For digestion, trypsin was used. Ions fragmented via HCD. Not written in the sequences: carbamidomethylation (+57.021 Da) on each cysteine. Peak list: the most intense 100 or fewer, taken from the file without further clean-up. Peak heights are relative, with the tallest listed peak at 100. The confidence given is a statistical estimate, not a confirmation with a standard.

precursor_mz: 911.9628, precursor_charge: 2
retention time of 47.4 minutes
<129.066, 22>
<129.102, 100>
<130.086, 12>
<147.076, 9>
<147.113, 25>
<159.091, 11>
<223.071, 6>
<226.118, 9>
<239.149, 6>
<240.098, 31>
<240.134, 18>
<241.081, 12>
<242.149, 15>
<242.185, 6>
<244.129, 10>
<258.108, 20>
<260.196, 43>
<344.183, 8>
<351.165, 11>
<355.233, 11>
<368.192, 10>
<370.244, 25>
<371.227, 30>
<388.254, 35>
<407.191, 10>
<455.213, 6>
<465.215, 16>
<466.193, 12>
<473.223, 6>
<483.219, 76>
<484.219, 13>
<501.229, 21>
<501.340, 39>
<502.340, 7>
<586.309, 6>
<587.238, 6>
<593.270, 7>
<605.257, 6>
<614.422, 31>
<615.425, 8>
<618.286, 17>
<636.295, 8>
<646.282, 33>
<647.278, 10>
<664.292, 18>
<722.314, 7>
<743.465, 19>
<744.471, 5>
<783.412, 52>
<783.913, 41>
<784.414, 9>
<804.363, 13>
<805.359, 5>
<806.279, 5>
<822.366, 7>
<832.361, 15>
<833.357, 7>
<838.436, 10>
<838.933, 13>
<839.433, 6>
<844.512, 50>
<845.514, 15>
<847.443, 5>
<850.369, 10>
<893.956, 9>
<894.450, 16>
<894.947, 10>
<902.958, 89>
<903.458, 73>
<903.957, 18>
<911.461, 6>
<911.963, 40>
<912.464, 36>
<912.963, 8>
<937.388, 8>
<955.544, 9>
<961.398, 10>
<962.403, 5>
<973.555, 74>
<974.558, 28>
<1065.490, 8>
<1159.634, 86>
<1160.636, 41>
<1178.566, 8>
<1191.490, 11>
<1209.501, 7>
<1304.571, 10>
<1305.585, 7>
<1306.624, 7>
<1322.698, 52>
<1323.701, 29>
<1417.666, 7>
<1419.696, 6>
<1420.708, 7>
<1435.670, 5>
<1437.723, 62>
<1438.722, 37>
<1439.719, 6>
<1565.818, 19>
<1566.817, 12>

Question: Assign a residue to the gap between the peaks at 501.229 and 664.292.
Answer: Spacing 163.063 -> tyrosine (Y), residue mass 163.063.

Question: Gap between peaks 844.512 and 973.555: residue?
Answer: The peaks are 129.043 apart, matching glutamate (E) with residue mass 129.043.

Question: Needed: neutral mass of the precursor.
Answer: By the relation M = (m/z − 1.00728) × 2, M is 1821.911 Da.

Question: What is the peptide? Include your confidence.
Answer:
1. EQKDYWETELLQLK 99%

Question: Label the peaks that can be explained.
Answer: [(129.102, "y1-H2O"), (130.086, "y1-NH3"), (147.113, "y1"), (159.091, "W immonium"), (240.098, "b2-H2O"), (241.081, "b2-NH3"), (242.149, "internal LQ"), (242.185, "y2-H2O"), (244.129, "internal KD"), (258.108, "b2"), (260.196, "y2"), (344.183, "internal TEL"), (355.233, "internal LLQ"), (368.192, "b3-H2O"), (370.244, "y3-H2O"), (371.227, "y3-NH3"), (388.254, "y3"), (407.191, "internal KDY"), (473.223, "internal ETEL"), (483.219, "b4-H2O"), (484.219, "b4-H2O 13C"), (501.229, "b4"), (501.340, "y4"), (502.340, "y4 13C"), (593.270, "internal KDYW"), (605.257, "b9(2+)"), (614.422, "y5"), (615.425, "y5 13C"), (636.295, "a5"), (646.282, "b5-H2O"), (664.292, "b5"), (743.465, "y6"), (744.471, "y6 13C"), (783.412, "y12(2+)"), (783.913, "y12(2+) 13C"), (784.414, "y12(2+) 13C2"), (832.361, "b6-H2O"), (833.357, "b6-H2O 13C"), (838.436, "y13-H2O(2+)"), (838.933, "y13-NH3(2+)"), (839.433, "y13-NH3(2+) 13C"), (844.512, "y7"), (845.514, "y7 13C"), (847.443, "y13(2+)"), (850.369, "b6"), (902.958, "precursor-H2O(2+)"), (903.458, "precursor-H2O(2+) 13C"), (903.957, "precursor-H2O(2+) 13C2"), (911.963, "precursor(2+)"), (912.464, "precursor(2+) 13C"), (912.963, "precursor(2+) 13C2"), (955.544, "y8-H2O"), (961.398, "b7-H2O"), (962.403, "b7-H2O 13C"), (973.555, "y8"), (974.558, "y8 13C"), (1159.634, "y9"), (1160.636, "y9 13C"), (1191.490, "b9-H2O"), (1209.501, "b9"), (1304.571, "b10-H2O"), (1305.585, "b10-H2O 13C"), (1322.698, "y10"), (1323.701, "y10 13C"), (1417.666, "b11-H2O"), (1420.708, "y11-NH3"), (1435.670, "b11"), (1437.723, "y11"), (1438.722, "y11 13C"), (1439.719, "y11 13C2"), (1565.818, "y12"), (1566.817, "y12 13C")]

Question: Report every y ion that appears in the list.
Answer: y1, y2, y3, y4, y5, y6, y7, y8, y9, y10, y11, y12 and y13.

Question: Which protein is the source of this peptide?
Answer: Calcium-binding and coiled-coil domain-containing protein 2 (CALCOCO2, Q13137), residues 200 to 213.